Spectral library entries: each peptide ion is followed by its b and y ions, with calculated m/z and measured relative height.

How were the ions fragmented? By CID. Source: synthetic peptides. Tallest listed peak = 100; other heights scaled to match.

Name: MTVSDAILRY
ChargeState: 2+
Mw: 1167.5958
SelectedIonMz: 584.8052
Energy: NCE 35
msms:
- [182.081, 5, "y1"]
- [233.095, 9, "b2"]
- [318.197, 1, "y5++"]
- [332.164, 2, "b3"]
- [338.182, 18, "y2"]
- [375.711, 1, "y6++"]
- [419.196, 5, "b4"]
- [419.227, 5, "y7++"]
- [451.266, 21, "y3"]
- [468.761, 4, "y8++"]
- [494.268, 100, "b9++"]
- [519.285, 1, "y9++"]
- [534.223, 6, "b5"]
- [564.350, 12, "y4"]
- [605.260, 3, "b6"]
- [635.388, 12, "y5"]
- [718.344, 6, "b7"]
- [750.414, 12, "y6"]
- [831.428, 5, "b8"]
- [837.446, 30, "y7"]
- [936.515, 25, "y8"]
- [987.529, 18, "b9"]
- [1037.563, 5, "y9"]

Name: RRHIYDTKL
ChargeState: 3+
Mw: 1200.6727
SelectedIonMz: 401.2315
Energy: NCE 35
msms:
- [132.102, 4, "y1"]
- [157.108, 1, "b2++"]
- [181.126, 1, "y3++"]
- [225.638, 1, "b3++"]
- [238.639, 1, "y4++"]
- [260.197, 1, "y2"]
- [282.180, 1, "b4++"]
- [313.210, 1, "b2"]
- [320.171, 1, "y5++"]
- [361.245, 23, "y3"]
- [363.712, 14, "b5++"]
- [376.713, 1, "y6++"]
- [421.225, 100, "b6++"]
- [445.243, 1, "y7++"]
- [471.749, 17, "b7++"]
- [476.271, 1, "y4"]
- [523.293, 1, "y8++"]
- [535.796, 41, "b8++"]
- [563.352, 1, "b4"]
- [639.335, 1, "y5"]
- [726.416, 1, "b5"]
- [752.419, 1, "y6"]
- [841.443, 1, "b6"]
- [889.478, 1, "y7"]

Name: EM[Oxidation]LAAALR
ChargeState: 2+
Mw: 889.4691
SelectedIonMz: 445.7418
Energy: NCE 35
msms:
- [175.119, 12, "y1"]
- [251.161, 1, "y5++"]
- [277.085, 6, "b2"]
- [288.203, 39, "y2"]
- [307.703, 5, "y6++"]
- [359.240, 100, "y3"]
- [381.221, 2, "y7++"]
- [390.169, 5, "b3"]
- [430.277, 90, "y4"]
- [461.206, 1, "b4"]
- [501.314, 48, "y5"]
- [532.244, 1, "b5"]
- [603.281, 1, "b6"]
- [614.398, 42, "y6"]
- [716.365, 1, "b7"]
- [761.434, 1, "y7"]

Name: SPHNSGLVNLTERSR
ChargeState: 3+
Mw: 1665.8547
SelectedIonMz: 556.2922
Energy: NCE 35
msms:
- [175.119, 1, "y1"]
- [185.092, 4, "b2"]
- [209.630, 5, "y3++"]
- [218.601, 1, "b4++"]
- [262.117, 1, "b5++"]
- [262.151, 1, "y2"]
- [274.151, 3, "y4++"]
- [290.627, 1, "b6++"]
- [322.151, 4, "b3"]
- [347.169, 1, "b7++"]
- [381.217, 2, "y6++"]
- [418.252, 1, "y3"]
- [436.194, 3, "b4"]
- [438.238, 3, "y7++"]
- [487.773, 2, "y8++"]
- [510.267, 1, "b10++"]
- [523.226, 1, "b5"]
- [544.315, 23, "y9++"]
- [572.825, 10, "y10++"]
- [580.247, 1, "b6"]
- [616.341, 53, "y11++"]
- [625.312, 1, "b12++"]
- [648.342, 2, "y5"]
- [673.363, 100, "y12++"]
- [693.331, 1, "b7"]
- [741.892, 56, "y13++"]
- [746.879, 1, "b14++"]
- [761.426, 1, "y6"]
- [790.419, 1, "y14++"]
- [792.400, 1, "b8"]
- [906.443, 1, "b9"]
- [1019.527, 1, "b10"]
- [1231.675, 1, "y11"]
- [1249.617, 1, "b12"]

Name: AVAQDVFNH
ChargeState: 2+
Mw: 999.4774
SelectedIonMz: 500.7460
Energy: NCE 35
msms:
- [156.077, 3, "y1"]
- [171.113, 22, "b2"]
- [242.150, 11, "b3"]
- [258.632, 1, "y4++"]
- [270.120, 6, "y2"]
- [316.145, 1, "y5++"]
- [370.208, 9, "b4"]
- [380.175, 16, "y6++"]
- [415.693, 100, "y7++"]
- [417.188, 41, "y3"]
- [465.227, 8, "y8++"]
- [485.235, 9, "b5"]
- [516.257, 15, "y4"]
- [584.304, 17, "b6"]
- [631.283, 53, "y5"]
- [731.372, 3, "b7"]
- [759.342, 30, "y6"]
- [830.379, 94, "y7"]
- [845.415, 2, "b8"]
- [929.448, 1, "y8"]

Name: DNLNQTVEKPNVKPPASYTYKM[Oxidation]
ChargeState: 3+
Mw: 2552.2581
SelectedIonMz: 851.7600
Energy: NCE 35
msms:
- [230.077, 1, "b2"]
- [294.148, 3, "y2"]
- [343.161, 3, "b3"]
- [361.165, 1, "y5++"]
- [440.199, 5, "y7++"]
- [457.204, 7, "b4"]
- [457.212, 7, "y3"]
- [488.726, 2, "y8++"]
- [537.252, 70, "y9++"]
- [558.259, 4, "y4"]
- [570.288, 2, "b10++"]
- [585.263, 8, "b5"]
- [601.300, 12, "y10++"]
- [627.310, 1, "b11++"]
- [676.844, 6, "b12++"]
- [686.310, 9, "b6"]
- [721.323, 3, "y5"]
- [756.382, 39, "y13++"]
- [785.379, 8, "b7"]
- [789.418, 14, "b14++"]
- [808.355, 11, "y6"]
- [820.429, 53, "y14++"]
- [837.944, 2, "b15++"]
- [873.463, 1, "b16++"]
- [879.392, 8, "y7"]
- [884.951, 18, "y15++"]
- [914.421, 10, "b8"]
- [916.979, 3, "b17++"]
- [934.485, 21, "y16++"]
- [976.444, 13, "y8"]
- [985.009, 41, "y17++"]
- [998.510, 4, "b18++"]
- [1042.516, 6, "b9"]
- [1049.034, 27, "b19++"]
- [1049.038, 27, "y18++"]
- [1073.497, 100, "y9"]
- [1106.059, 37, "y19++"]
- [1130.566, 27, "b20++"]
- [1139.569, 4, "b10"]
- [1162.601, 5, "y20++"]
- [1194.613, 37, "b21++"]
- [1201.592, 4, "y10"]
- [1219.623, 3, "y21++"]
- [1253.612, 3, "b11"]
- [1300.661, 1, "y11"]
- [1352.680, 18, "b12"]
- [1414.703, 1, "y12"]
- [1480.775, 22, "b13"]
- [1511.756, 2, "y13"]
- [1745.918, 1, "b16"]
- [1768.894, 1, "y15"]
- [1996.013, 1, "b18"]

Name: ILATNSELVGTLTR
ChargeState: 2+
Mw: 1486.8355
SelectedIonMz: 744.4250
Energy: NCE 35
msms:
- [227.175, 4, "b2"]
- [276.167, 6, "y2"]
- [298.213, 4, "b3"]
- [380.240, 1, "y7++"]
- [389.251, 14, "y3"]
- [399.260, 3, "b4"]
- [444.761, 1, "y8++"]
- [488.277, 1, "y9++"]
- [490.298, 16, "y4"]
- [513.303, 4, "b5"]
- [545.299, 4, "y10++"]
- [547.320, 100, "y5"]
- [600.335, 29, "b6"]
- [631.341, 11, "y12++"]
- [646.388, 37, "y6"]
- [687.883, 7, "y13++"]
- [729.378, 9, "b7"]
- [759.472, 25, "y7"]
- [842.462, 9, "b8"]
- [888.515, 20, "y8"]
- [941.530, 30, "b9"]
- [975.547, 19, "y9"]
- [998.552, 11, "b10"]
- [1089.590, 16, "y10"]
- [1099.599, 6, "b11"]
- [1190.638, 16, "y11"]
- [1212.683, 2, "b12"]
- [1261.675, 21, "y12"]
- [1313.731, 5, "b13"]
- [1374.759, 1, "y13"]

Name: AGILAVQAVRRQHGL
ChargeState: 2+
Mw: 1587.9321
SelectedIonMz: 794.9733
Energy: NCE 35
msms:
- [242.150, 3, "b3"]
- [326.182, 7, "y3"]
- [355.234, 12, "b4"]
- [426.271, 7, "b5"]
- [433.259, 1, "y7++"]
- [454.241, 3, "y4"]
- [468.778, 1, "y8++"]
- [490.306, 2, "b10++"]
- [525.340, 7, "b6"]
- [532.807, 4, "y9++"]
- [568.357, 13, "b11++"]
- [582.341, 5, "y10++"]
- [610.342, 18, "y5"]
- [617.860, 17, "y11++"]
- [632.386, 9, "b12++"]
- [653.398, 2, "b7"]
- [674.402, 5, "y12++"]
- [700.915, 24, "b13++"]
- [724.435, 6, "b8"]
- [729.426, 100, "b14++"]
- [730.944, 66, "y13++"]
- [759.455, 14, "y14++"]
- [766.443, 37, "y6"]
- [823.504, 4, "b9"]
- [865.511, 2, "y7"]
- [936.549, 4, "y8"]
- [979.605, 11, "b10"]
- [1064.607, 2, "y9"]
- [1135.706, 7, "b11"]
- [1163.676, 1, "y10"]
- [1234.713, 1, "y11"]
- [1263.764, 1, "b12"]
- [1347.797, 1, "y12"]
- [1457.845, 1, "b14"]
- [1460.881, 1, "y13"]

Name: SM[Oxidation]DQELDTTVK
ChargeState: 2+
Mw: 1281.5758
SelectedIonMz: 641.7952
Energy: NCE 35
msms:
- [235.075, 16, "b2"]
- [246.181, 3, "y2"]
- [347.229, 11, "y3"]
- [350.102, 10, "b3"]
- [448.277, 31, "y4"]
- [467.248, 1, "y8++"]
- [478.160, 13, "b4"]
- [524.761, 2, "y9++"]
- [563.304, 45, "y5"]
- [598.279, 7, "y10++"]
- [607.203, 19, "b5"]
- [676.388, 43, "y6"]
- [720.287, 13, "b6"]
- [805.430, 40, "y7"]
- [835.314, 16, "b7"]
- [933.489, 20, "y8"]
- [936.362, 6, "b8"]
- [1037.409, 2, "b9"]
- [1048.516, 100, "y9"]
- [1136.478, 7, "b10"]
- [1195.551, 1, "y10"]

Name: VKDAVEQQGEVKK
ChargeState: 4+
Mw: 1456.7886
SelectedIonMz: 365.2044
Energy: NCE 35
msms:
- [138.108, 1, "y2++"]
- [147.113, 1, "y1"]
- [168.444, 1, "y4+++"]
- [172.102, 1, "b3++"]
- [187.452, 1, "y5+++"]
- [187.642, 3, "y3++"]
- [207.621, 1, "b4++"]
- [228.171, 1, "b2"]
- [230.138, 1, "y6+++"]
- [252.163, 1, "y4++"]
- [257.155, 18, "b5++"]
- [272.824, 2, "y7+++"]
- [275.208, 1, "y2"]
- [280.674, 9, "y5++"]
- [315.838, 8, "y8+++"]
- [321.676, 10, "b6++"]
- [343.198, 3, "b3"]
- [344.703, 8, "y6++"]
- [348.861, 4, "y9+++"]
- [372.540, 1, "y10+++"]
- [374.276, 2, "y3"]
- [385.706, 2, "b7++"]
- [408.732, 28, "y7++"]
- [410.882, 2, "y11+++"]
- [414.235, 6, "b4"]
- [449.735, 1, "b8++"]
- [473.254, 100, "y8++"]
- [478.246, 1, "b9++"]
- [503.319, 1, "y4"]
- [513.303, 8, "b5"]
- [522.788, 2, "y9++"]
- [558.306, 1, "y10++"]
- [560.340, 1, "y5"]
- [592.301, 1, "b11++"]
- [615.820, 1, "y11++"]
- [642.346, 1, "b6"]
- [656.349, 1, "b12++"]
- [688.399, 1, "y6"]
- [770.404, 1, "b7"]
- [1084.527, 1, "b10"]

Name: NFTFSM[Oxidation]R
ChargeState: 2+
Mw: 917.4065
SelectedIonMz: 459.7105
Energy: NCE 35
msms:
- [175.119, 6, "y1"]
- [262.119, 40, "b2"]
- [278.631, 1, "y4++"]
- [322.154, 2, "y2"]
- [329.155, 5, "y5++"]
- [363.166, 11, "b3"]
- [402.689, 13, "y6++"]
- [409.186, 10, "y3"]
- [510.235, 1, "b4"]
- [556.255, 30, "y4"]
- [597.267, 1, "b5"]
- [657.302, 100, "y5"]
- [744.302, 1, "b6"]
- [804.371, 1, "y6"]

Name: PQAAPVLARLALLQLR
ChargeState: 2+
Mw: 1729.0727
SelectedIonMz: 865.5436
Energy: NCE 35
msms:
- [288.203, 9, "y2"]
- [297.156, 56, "b3"]
- [368.193, 45, "b4"]
- [416.262, 17, "y3"]
- [452.772, 7, "b9++"]
- [465.246, 8, "b5"]
- [509.314, 7, "b10++"]
- [527.348, 7, "y9++"]
- [529.346, 28, "y4"]
- [544.832, 8, "b11++"]
- [564.314, 16, "b6"]
- [583.890, 11, "y10++"]
- [601.374, 15, "b12++"]
- [633.424, 11, "y11++"]
- [642.430, 28, "y5"]
- [657.916, 10, "b13++"]
- [677.398, 25, "b7"]
- [681.951, 95, "y12++"]
- [713.467, 47, "y6"]
- [717.469, 55, "y13++"]
- [721.946, 40, "b14++"]
- [748.435, 16, "b8"]
- [752.988, 47, "y14++"]
- [778.488, 26, "b15++"]
- [817.017, 35, "y15++"]
- [826.551, 100, "y7"]
- [904.536, 29, "b9"]
- [982.652, 19, "y8"]
- [1017.620, 22, "b10"]
- [1053.689, 14, "y9"]
- [1088.657, 34, "b11"]
- [1166.773, 18, "y10"]
- [1201.742, 42, "b12"]
- [1265.842, 7, "y11"]
- [1314.826, 50, "b13"]
- [1362.894, 29, "y12"]
- [1433.932, 5, "y13"]
- [1442.884, 37, "b14"]
- [1504.969, 8, "y14"]
- [1555.968, 85, "b15"]
- [1633.027, 2, "y15"]